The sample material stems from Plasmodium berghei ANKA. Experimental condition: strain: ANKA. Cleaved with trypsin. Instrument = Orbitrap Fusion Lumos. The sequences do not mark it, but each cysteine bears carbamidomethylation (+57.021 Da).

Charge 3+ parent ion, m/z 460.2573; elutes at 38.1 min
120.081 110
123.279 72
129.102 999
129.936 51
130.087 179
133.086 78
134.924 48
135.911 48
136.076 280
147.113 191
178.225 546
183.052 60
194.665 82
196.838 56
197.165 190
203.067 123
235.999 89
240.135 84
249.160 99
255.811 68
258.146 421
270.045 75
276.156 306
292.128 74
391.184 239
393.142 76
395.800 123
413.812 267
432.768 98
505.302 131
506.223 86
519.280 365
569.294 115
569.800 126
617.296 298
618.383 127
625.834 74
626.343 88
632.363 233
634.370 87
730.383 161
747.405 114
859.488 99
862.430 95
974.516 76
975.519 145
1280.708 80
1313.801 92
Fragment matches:
* 147.113 = y1
* 276.156 = y2
* 391.184 = y3
* 519.280 = y4
* 632.363 = y5
* 859.488 = y7
* 974.516 = y8
* 569.294 = y9^2
* 625.834 = y10^2
* 747.405 = b6
* 129.102 = y1-H2O
* 130.087 = y1-NH3
* 258.146 = y2-H2O
* 617.296 = b5-NH3
* 730.383 = b6-NH3
* 393.142 = YDN internal
* 506.223 = IYDN internal
* 136.076 = imm(Y)
* 569.800 = y9^2 M+1
Peptide call: KIYDNLIKDEK
Chance of being right: 99%
Mods: none
Elemental formula: C62H103N15O20
Error: -0.2 ppm
Share of listed intensity explained: 57%
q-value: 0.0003
Measured neutral mass: 1377.750 Da
Stretches of unproven order: N5-L6